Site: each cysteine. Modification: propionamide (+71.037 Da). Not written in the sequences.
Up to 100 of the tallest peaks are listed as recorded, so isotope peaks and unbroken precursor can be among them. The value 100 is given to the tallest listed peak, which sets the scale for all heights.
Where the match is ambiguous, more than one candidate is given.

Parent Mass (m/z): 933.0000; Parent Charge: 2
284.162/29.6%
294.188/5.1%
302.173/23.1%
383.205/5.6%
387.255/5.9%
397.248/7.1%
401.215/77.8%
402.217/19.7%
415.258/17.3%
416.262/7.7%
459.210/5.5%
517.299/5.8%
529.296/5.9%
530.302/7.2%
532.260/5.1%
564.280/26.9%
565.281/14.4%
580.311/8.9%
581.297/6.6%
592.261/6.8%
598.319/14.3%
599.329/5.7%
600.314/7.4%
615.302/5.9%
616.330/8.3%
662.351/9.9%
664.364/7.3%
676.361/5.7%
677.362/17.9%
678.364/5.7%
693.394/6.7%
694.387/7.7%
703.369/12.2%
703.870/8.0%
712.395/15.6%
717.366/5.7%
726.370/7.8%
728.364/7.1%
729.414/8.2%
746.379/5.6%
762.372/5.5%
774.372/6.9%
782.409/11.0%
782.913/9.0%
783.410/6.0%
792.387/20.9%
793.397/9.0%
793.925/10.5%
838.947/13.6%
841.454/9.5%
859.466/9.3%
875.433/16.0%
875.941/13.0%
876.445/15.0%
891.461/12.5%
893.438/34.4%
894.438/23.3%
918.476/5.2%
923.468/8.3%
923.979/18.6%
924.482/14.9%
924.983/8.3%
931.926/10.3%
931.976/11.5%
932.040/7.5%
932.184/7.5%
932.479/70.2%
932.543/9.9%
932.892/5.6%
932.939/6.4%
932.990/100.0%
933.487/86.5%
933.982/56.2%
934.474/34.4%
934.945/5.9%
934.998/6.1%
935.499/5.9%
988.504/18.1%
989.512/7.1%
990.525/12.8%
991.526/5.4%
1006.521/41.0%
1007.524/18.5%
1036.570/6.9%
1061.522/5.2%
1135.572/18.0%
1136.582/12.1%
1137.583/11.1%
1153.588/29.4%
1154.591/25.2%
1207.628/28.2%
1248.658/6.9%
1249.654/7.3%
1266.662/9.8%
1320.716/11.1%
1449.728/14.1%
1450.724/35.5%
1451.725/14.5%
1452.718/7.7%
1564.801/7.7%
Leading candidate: STLIN[-17.0265]SLFLTDLYPER (confidence 35%)
Labelled peaks:
mz,ion
284.162,b3-H2O
302.173,b3
383.205,y3-H2O
397.248,b4-H2O
401.215,y3
402.217,y3 iso1
415.258,b4
416.262,b4 iso1
564.280,y4
565.281,y4 iso1
581.297,b6-H2O
677.362,y5
678.364,y5 iso1
694.387,b7-H2O
712.395,b7
774.372,y6-H2O
782.409,y13++
782.913,y13++ iso1
783.410,y13++ iso2
792.387,y6
793.397,y6 iso1
838.947,y14++
841.454,b8-H2O
859.466,b8
875.433,y7-H2O
893.438,y7
894.438,y7 iso1
923.979,p-H2O++
924.482,p-H2O++ iso1
924.983,p-H2O++ iso2
932.990,p++
933.487,p++ iso1
933.982,p++ iso2
988.504,y8-H2O
989.512,y8-H2O iso1
1006.521,y8
1007.524,y8 iso1
1135.572,y9-H2O
1136.582,y9-H2O iso1
1137.583,y9-H2O iso2
1153.588,y9
1154.591,y9 iso1
1248.658,y10-H2O
1249.654,y10-NH3
1266.662,y10
1450.724,y12
1451.725,y12 iso1
1452.718,y12 iso2

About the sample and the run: Taxon: Homo sapiens. The sample: material: cerebral cortex; clinical group: chronic traumatic encephalopathy; extract: sarkosyl-insoluble fraction. Protein cleavage by trypsin. Acquired on timsTOF Pro.